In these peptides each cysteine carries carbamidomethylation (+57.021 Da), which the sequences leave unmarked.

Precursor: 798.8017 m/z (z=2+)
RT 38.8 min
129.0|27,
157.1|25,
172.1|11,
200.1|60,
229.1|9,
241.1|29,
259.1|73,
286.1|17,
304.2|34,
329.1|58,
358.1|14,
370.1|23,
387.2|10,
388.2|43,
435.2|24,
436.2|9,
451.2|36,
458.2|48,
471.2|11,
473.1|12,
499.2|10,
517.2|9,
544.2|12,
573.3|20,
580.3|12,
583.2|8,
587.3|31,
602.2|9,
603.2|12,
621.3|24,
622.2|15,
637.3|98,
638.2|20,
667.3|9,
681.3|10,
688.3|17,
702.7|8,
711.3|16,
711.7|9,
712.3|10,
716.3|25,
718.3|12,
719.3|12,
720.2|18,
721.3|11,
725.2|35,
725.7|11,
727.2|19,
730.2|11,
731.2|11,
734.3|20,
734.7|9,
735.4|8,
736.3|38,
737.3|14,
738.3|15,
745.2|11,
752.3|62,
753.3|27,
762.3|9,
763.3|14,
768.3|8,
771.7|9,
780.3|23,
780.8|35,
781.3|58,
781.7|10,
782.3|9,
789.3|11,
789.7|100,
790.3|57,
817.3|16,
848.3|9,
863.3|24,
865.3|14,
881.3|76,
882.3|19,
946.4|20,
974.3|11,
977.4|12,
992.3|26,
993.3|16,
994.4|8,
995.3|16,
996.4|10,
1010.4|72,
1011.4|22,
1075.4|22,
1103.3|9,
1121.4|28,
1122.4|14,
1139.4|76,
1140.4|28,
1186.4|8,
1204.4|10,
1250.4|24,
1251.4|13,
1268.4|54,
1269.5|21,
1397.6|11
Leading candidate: [+43.0058]-GVEEEEEDGEM[+15.9949]RE
Reliability: 0.90
Modifications: carbamylation on the N-terminus and oxidation on M11
Elemental formula: C60H93N17O32S
Calculated mass: 1595.5893 Da
Precursor mass error: -0.3 ppm
Taxon: Homo sapiens
Precursor neutral mass: 1595.589 Da
Fragment annotation: a2 at 172.1, b2 at 200.1, y2-H2O at 286.1, y2 at 304.2, b3 at 329.1, y3 at 451.2, b4 at 458.2, y4 at 580.3, b5 at 587.3, y5 at 637.3, y5 iso1 at 638.2, a6 at 688.3, b6 at 716.3, b12++ at 725.2, y6-H2O at 734.3, y6 at 752.3, y6 iso1 at 753.3, p-H2O++ at 789.7, a7 at 817.3, y7-H2O at 863.3, y7 at 881.3, y7 iso1 at 882.3, y8-H2O at 992.3, y8 at 1010.4, y8 iso1 at 1011.4, y9-H2O at 1121.4, y9 at 1139.4, y9 iso1 at 1140.4, y10-H2O at 1250.4, y10 at 1268.4, y10 iso1 at 1269.5, y11 at 1397.6

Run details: The sample is from Homo sapiens. Proteins were subjected to digestion with trypsin. For these measurements the instrument was Orbitrap Fusion Lumos and fragmentation was done by HCD. Fragment masses are of low resolution, good to about 0.5 m/z.